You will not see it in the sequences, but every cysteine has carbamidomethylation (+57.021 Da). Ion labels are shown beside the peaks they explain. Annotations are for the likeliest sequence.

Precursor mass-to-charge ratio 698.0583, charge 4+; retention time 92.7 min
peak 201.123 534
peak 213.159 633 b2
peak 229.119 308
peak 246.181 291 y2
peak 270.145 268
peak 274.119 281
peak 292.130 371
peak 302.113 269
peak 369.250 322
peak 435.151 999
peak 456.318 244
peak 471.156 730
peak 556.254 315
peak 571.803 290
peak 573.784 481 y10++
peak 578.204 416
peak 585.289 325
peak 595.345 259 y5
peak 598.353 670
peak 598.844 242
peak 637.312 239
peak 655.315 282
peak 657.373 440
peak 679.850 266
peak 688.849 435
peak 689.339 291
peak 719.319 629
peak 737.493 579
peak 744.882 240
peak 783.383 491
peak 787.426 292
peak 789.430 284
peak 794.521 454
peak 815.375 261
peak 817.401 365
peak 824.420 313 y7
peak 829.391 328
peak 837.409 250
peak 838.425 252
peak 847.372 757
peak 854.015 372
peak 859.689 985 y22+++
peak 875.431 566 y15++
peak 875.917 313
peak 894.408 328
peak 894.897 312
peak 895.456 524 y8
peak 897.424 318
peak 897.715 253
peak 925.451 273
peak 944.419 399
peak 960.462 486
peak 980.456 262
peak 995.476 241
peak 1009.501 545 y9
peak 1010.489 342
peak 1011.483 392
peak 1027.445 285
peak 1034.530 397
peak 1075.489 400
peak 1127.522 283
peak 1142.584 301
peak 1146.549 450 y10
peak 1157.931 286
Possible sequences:
1. VLSDDEEDVDFDIIHNANDTFTVK, carrying a calcium ion in place of two protons (+37.947 Da) at an undetermined site | 0.40

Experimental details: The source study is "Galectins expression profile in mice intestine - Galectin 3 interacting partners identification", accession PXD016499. The sample under study is from Mus musculus. Recorded for this sample: strain: C57BL/6; material: jejunum enterocytes. The digesting enzyme was trypsin. How were the ions fragmented? By HCD.